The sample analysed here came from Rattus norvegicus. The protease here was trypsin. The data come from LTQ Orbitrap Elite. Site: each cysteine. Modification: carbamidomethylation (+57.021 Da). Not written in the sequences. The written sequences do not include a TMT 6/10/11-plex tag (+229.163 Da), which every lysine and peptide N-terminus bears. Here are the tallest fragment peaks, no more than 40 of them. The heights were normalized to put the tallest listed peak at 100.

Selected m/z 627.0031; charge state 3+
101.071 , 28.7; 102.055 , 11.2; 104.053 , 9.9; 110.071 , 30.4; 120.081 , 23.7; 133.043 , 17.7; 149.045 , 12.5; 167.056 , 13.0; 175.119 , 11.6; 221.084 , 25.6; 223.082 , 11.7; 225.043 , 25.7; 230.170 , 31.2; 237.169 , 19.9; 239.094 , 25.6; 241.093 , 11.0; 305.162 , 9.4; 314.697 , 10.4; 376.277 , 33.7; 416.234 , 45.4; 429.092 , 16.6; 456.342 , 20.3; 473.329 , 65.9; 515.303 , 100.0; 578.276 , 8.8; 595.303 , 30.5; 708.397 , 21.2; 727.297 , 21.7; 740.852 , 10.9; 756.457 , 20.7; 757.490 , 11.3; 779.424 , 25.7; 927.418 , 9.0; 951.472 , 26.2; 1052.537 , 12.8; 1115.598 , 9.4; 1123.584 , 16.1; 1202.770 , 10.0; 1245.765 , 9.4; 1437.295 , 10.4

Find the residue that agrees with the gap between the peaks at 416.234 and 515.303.
The spacing of 99.069 matches valine (V), whose residue mass is 99.068.

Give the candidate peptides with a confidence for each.
  ADVIQATGDAICIFR (99%)

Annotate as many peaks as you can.
515.303 b3, 416.234 b2, 230.170 intact tag, 595.303 y4, 101.071 Imm-Q, 951.472 y8, 779.424 y6, 120.081 Imm-F, 133.043 Imm-C(cam), 175.119 y1, 305.162 y2-NH3, 578.276 y4-NH3

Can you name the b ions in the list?
b2 and b3.

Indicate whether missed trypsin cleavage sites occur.
The peptide contains none.